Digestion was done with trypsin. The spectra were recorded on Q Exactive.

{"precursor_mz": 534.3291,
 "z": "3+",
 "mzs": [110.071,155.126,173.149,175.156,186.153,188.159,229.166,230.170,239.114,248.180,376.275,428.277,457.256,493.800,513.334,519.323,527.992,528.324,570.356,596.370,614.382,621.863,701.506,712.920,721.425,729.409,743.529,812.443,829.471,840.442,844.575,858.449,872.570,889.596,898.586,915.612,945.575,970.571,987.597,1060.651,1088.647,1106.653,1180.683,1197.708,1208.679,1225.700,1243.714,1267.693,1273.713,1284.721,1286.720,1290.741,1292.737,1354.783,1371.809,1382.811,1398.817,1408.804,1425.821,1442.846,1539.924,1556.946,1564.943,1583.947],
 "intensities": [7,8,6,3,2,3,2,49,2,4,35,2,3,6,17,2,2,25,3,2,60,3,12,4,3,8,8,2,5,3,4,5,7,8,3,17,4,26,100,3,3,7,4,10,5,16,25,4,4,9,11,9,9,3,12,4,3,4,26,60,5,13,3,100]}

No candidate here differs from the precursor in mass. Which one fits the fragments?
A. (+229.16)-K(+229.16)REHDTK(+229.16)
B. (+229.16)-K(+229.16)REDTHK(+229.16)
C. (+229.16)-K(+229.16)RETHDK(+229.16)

The answer is B, (+229.16)-K(+229.16)REDTHK(+229.16). Ion matches (b and y): 6 for A, 10 for B and 6 for C.

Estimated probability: 0.99
Ions assigned: 110.071 is imm H; 230.170 is cleaved tag; 239.114 is internal TH; 376.275 is y1; 428.277 is b3-NH3(2+); 513.334 is y2; 528.324 is parent-H2O(3+); 596.370 is y3-H2O; 614.382 is y3; 729.409 is y4; 743.529 is b2; 840.442 is y5-H2O; 844.575 is a3; 858.449 is y5; 872.570 is b3; 970.571 is b4-NH3; 987.597 is b4; 1060.651 is a5; 1088.647 is b5; 1197.708 is a6; 1208.679 is b6-NH3; 1225.700 is b6